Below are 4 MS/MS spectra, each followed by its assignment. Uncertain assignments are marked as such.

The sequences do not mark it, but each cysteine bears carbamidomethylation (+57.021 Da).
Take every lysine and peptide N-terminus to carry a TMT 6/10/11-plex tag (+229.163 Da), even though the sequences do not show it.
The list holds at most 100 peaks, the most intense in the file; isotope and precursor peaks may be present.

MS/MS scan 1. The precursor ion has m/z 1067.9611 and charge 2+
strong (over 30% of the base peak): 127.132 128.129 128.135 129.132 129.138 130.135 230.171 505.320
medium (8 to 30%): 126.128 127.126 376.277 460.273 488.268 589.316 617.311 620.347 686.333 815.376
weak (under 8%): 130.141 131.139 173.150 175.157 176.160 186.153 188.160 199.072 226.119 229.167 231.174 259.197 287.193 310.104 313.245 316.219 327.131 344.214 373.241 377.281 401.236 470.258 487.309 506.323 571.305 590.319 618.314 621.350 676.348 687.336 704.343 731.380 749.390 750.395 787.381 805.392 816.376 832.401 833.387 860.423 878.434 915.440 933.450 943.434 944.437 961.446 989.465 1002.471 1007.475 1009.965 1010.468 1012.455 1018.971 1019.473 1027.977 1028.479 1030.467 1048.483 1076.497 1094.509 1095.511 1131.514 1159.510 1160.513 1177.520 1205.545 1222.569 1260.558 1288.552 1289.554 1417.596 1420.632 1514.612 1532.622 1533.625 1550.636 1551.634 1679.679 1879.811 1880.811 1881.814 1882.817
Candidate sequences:
1. GGGSES(ph)EQSEEEDEK (prob. 0.55)
2. GGGSESEQS(ph)EEEDEK (prob. 0.40)
Positional isomers that this scan does not fully resolve.
Source protein: AP-3 complex subunit beta-2 (Ap3b2, Q9JME5) | Organism: Mus musculus
Annotation (first sequence): 376.277 y1; 505.320 y2; 620.347 y3; 749.390 y4; 878.434 y5; 1007.475 y6; 1094.509 y7; 1222.569 y8; 287.193 b1; 344.214 b2; 401.236 b3; 488.268 b4; 617.311 b5; 487.309 y2-H2O; 731.380 y4-H2O; 860.423 y5-H2O; 989.465 y6-H2O; 1076.497 y7-H2O; 1205.545 y8-NH3; 1420.632 y10-H3PO4; 470.258 b4-H2O; 686.333 b6-H3PO4; 815.376 b7-H3PO4; 943.434 b8-H3PO4; 1030.467 b9-H3PO4; 1159.510 b10-H3PO4; 1288.552 b11-H3PO4; 1417.596 b12-H3PO4; 1532.622 b13-H3PO4; 259.197 a1; 316.219 a2; 373.241 a3; 460.273 a4; 589.316 a5; 1018.971 parent-H3PO4²⁺; 230.171 cleaved tag; 126.128 reporter ion; 127.126 reporter ion; 127.132 reporter ion; 128.129 reporter ion; 128.135 reporter ion; 129.132 reporter ion; 129.138 reporter ion; 130.135 reporter ion; 130.141 reporter ion; 131.139 reporter ion; 231.174 cleaved tag iso1; 377.281 y1 iso1; 506.323 y2 iso1; 590.319 a5 iso1; 618.314 b5 iso1; 621.350 y3 iso1; 687.336 b6-H3PO4 iso1; 750.395 y4 iso1; 816.376 b7-H3PO4 iso1; 944.437 b8-H3PO4 iso1; 1019.473 parent-H3PO4²⁺ iso1; 1095.511 y7 iso1; 1160.513 b10-H3PO4 iso1; 1289.554 b11-H3PO4 iso1; 1533.625 b13-H3PO4 iso1

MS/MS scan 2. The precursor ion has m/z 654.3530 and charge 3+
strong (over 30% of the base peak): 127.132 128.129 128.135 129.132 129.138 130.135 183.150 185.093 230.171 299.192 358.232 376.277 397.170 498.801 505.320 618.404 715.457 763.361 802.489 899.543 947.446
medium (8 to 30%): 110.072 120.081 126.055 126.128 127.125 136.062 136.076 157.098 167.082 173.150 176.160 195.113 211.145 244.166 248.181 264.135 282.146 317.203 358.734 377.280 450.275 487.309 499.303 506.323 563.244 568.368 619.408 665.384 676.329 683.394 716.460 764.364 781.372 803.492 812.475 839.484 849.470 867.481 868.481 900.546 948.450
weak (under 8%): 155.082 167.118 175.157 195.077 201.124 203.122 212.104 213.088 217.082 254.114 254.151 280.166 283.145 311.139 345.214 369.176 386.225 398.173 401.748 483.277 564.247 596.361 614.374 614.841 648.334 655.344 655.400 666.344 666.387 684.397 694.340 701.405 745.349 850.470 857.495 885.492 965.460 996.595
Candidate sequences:
1. S(ph)PSLSPSPPSPIEK (prob. 0.98)
Formula: C79[13C]8H144N17[15N]2O29P | Intensity explained: 81% | Source protein: Microtubule-associated protein 1B (Map1b, P14873) | Organism: Mus musculus
Annotation: 376.277 y1; 505.320 y2; 618.404 y3; 715.457 y4; 358.232 y4²⁺; 802.489 y5; 401.748 y5²⁺; 899.543 y6; 450.275 y6²⁺; 996.595 y7; 498.801 y7²⁺; 397.170 b1; 694.340 b4; 781.372 b5; 965.460 b7; 487.309 y2-H2O; 483.277 b3-H3PO4; 563.244 b3-H2O; 596.361 b4-H3PO4; 676.329 b4-H2O; 683.394 b5-H3PO4; 763.361 b5-H2O; 867.481 b7-H3PO4; 947.446 b7-H2O; 369.176 a1; 666.344 a4; 157.098 internal-PS-CO; 167.082 internal-PS-H2O; 167.118 internal-PP-CO; 183.150 internal-PI-CO; 185.093 internal-PS; 195.113 internal-PP; 201.124 internal-SL; 211.145 internal-PI; 264.135 internal-PSP-H2O; 282.146 internal-PSP; 230.171 cleaved tag; 126.128 reporter ion; 127.125 reporter ion; 127.132 reporter ion; 128.129 reporter ion; 128.135 reporter ion; 129.132 reporter ion; 129.138 reporter ion; 130.135 reporter ion; 283.145 internal-PSP iso1; 358.734 y4²⁺ iso1; 377.280 y1 iso1; 398.173 b1 iso1; 499.303 y7²⁺ iso1; 506.323 y2 iso1; 564.247 b3-H2O iso1; 619.408 y3 iso1; 684.397 b5-H3PO4 iso1; 716.460 y4 iso1; 764.364 b5-H2O iso1; 803.492 y5 iso1; 868.481 b7-H3PO4 iso1; 900.546 y6 iso1; 948.450 b7-H2O iso1

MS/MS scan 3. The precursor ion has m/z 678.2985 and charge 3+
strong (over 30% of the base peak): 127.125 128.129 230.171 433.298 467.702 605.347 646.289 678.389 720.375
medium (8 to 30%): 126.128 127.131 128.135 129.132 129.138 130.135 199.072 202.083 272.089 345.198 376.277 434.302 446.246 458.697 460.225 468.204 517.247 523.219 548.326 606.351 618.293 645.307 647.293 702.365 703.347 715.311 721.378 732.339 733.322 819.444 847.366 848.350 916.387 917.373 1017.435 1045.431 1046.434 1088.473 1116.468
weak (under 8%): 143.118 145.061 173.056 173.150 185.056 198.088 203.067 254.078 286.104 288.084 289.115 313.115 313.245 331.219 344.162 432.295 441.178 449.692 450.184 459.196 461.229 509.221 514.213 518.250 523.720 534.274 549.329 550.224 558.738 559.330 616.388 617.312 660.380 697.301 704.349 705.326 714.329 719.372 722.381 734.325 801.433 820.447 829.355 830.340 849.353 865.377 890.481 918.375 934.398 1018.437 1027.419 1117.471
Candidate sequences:
1. DDGQSDS(ph)Q(deam)AVDGDGK (prob. 0.70)
2. DDGQ(deam)SDS(ph)QAVDGDGK (prob. 0.30)
Positional isomers that this scan does not fully resolve.
Source protein: Chromogranin-A (Chga, P26339) | Organism: Mus musculus
Annotation (first sequence): 376.277 y1; 433.298 y2; 548.326 y3; 605.347 y4; 720.375 y5; 819.444 y6; 890.481 y7; 345.198 b1; 460.225 b2; 517.247 b3; 645.307 b4; 732.339 b5; 847.366 b6; 702.365 y5-H2O; 703.347 y5-NH3; 801.433 y6-H2O; 714.329 b5-H2O; 715.311 b5-NH3; 829.355 b6-H2O; 830.340 b6-NH3; 916.387 b7-H3PO4; 1045.431 b8-H3PO4; 1116.468 b9-H3PO4; 617.312 a4; 704.349 a5; 145.061 internal-DG-CO; 173.056 internal-DG; 185.056 internal-SD-H2O; 203.067 internal-SD; 288.084 internal-DGD; 230.171 cleaved tag; 126.128 reporter ion; 127.125 reporter ion; 127.131 reporter ion; 128.129 reporter ion; 128.135 reporter ion; 129.132 reporter ion; 129.138 reporter ion; 130.135 reporter ion; 434.302 y2 iso1; 461.229 b2 iso1; 518.250 b3 iso1; 549.329 y3 iso1; 606.351 y4 iso1; 721.378 y5 iso1; 722.381 y5 iso2; 820.447 y6 iso1; 1046.434 b8-H3PO4 iso1; 1117.471 b9-H3PO4 iso1

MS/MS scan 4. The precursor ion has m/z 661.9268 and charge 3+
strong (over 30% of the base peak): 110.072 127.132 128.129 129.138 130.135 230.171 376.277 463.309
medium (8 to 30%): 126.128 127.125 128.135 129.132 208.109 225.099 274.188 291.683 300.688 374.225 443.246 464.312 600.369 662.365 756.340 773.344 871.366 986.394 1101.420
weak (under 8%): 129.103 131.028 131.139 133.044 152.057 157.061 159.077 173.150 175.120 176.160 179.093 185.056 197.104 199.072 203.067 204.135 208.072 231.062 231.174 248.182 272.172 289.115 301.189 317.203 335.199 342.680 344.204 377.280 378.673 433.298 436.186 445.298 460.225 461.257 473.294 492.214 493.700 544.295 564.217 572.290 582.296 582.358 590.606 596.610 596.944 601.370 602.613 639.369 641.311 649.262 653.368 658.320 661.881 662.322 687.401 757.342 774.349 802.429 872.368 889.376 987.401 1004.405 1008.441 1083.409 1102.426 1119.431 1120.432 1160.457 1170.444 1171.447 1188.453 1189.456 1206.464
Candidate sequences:
1. SGS(ph)ES(ph)DDDDSHSK (prob. 0.55)
2. SGSES(ph)DDDDS(ph)HSK (prob. 0.35)
3. SGS(ph)ESDDDDS(ph)HSK (prob. 0.10)
Positional isomers that this scan does not fully resolve.
Source protein: Pre-mRNA-processing factor 40 homolog A (Prpf40a, Q9R1C7) | Organism: Mus musculus
Annotation (first sequence): 376.277 y1; 463.309 y2; 600.369 y3; 300.688 y3²⁺; 687.401 y4; 344.204 y4²⁺; 802.429 y5; 317.203 b1; 374.225 b2; 445.298 y2-H2O; 582.358 y3-H2O; 291.683 y3-H2O²⁺; 335.199 y4-H2O²⁺; 443.246 b3-H3PO4; 572.290 b4-H3PO4; 185.056 internal-DS-H2O; 197.104 internal-SH-CO; 203.067 internal-DS; 225.099 internal-SH; 231.062 internal-DD; 110.072 imm. H; 230.171 cleaved tag; 126.128 reporter ion; 127.125 reporter ion; 127.132 reporter ion; 128.129 reporter ion; 128.135 reporter ion; 129.132 reporter ion; 129.138 reporter ion; 130.135 reporter ion; 131.139 reporter ion; 231.174 cleaved tag iso1; 301.189 y3²⁺ iso1; 377.280 y1 iso1; 464.312 y2 iso1; 601.370 y3 iso1

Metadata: Sample species: Mus musculus. The study examines signaling changes underlying beta-cell dysfunction in obese diabetic db/db mice and their recovery toward a normal phenotype when moved from a hyperglycemic to a euglycemic environment. Pancreatic islets from db/db and wild-type mice were profiled by TMT-based quantitative phosphoproteomics and sialylated N-glycopeptide proteomics.